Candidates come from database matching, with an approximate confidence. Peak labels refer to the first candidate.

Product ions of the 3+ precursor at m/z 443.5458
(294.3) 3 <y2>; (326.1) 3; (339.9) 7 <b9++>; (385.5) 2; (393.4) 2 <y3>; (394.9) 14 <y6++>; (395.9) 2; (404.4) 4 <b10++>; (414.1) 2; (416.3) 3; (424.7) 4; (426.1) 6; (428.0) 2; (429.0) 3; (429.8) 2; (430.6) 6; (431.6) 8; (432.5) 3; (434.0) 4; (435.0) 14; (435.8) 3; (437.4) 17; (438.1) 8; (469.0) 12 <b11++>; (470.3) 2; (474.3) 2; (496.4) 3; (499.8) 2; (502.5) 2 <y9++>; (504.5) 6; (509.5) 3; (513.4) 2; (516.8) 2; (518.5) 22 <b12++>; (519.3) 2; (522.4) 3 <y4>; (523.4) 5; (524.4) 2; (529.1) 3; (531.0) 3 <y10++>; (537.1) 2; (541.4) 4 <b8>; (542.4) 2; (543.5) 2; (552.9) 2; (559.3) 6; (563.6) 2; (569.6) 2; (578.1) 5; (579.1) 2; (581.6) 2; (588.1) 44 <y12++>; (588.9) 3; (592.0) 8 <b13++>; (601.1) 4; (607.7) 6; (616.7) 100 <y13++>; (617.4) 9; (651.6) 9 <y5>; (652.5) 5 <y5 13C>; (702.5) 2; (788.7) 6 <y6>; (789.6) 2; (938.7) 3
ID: PGGGGGSAHEEVFK
Conf.: very strong
PTMs: none | Chemical formula: C57H85N17O20 | Calculated mass: 1327.6157 Da | Mass error: -0.1 ppm | Matched intensity: 58% | Measured neutral mass: 1327.616 Da | Residues whose order the peaks leave open: G6-A8

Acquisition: The sample analysed here came from Selaginella moellendorffii. The sample: run type: fraction series; material: green tissue; extract: native protein extract, size exclusion chromatography; fraction: SEC fraction 05. Enzyme used for proteolysis: trypsin. For these measurements the instrument was Orbitrap Fusion Lumos. Fragment tolerance: 0.5 m/z.